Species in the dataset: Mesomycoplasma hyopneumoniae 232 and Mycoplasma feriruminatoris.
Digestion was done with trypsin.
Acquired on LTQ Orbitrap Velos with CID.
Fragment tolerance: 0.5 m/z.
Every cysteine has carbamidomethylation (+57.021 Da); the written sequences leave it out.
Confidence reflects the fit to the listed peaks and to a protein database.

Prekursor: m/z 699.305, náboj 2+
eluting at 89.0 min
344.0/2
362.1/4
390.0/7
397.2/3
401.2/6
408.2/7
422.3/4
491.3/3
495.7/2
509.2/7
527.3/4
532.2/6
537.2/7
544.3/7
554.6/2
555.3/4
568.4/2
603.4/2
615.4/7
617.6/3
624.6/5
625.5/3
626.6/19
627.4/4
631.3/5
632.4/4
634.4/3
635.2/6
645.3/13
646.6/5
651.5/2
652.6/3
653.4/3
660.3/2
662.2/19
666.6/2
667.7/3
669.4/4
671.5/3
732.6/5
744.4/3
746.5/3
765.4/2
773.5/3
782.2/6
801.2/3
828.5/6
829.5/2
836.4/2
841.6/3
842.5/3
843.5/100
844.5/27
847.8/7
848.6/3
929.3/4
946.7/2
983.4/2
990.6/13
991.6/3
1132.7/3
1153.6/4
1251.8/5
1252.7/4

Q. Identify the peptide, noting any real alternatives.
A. {"EDYFPMAFSYK": "firm"}

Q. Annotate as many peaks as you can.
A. y3 at 397.2 | y4 at 544.3 | y5 at 615.4 | y6 at 746.5 | y7 at 843.5 | y7 2+ at 422.3 | y8 at 990.6 | y9 at 1153.6 | b3 at 408.2 | b4 at 555.3 | b4-H2O at 537.2 | b5-H2O at 634.4 | b6-H2O at 765.4 | b7-H2O at 836.4 | b8-H2O at 983.4 | y7 isotope at 844.5 | y8 isotope at 991.6

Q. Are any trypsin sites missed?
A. No site was missed.

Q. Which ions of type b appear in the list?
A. b3 and b4.

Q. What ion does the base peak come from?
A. It is y7 at m/z 843.5: the last 7 residues (PMAFSYK), charge 1+.

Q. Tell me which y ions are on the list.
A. y3, y4, y5, y6, y7, y8 and y9.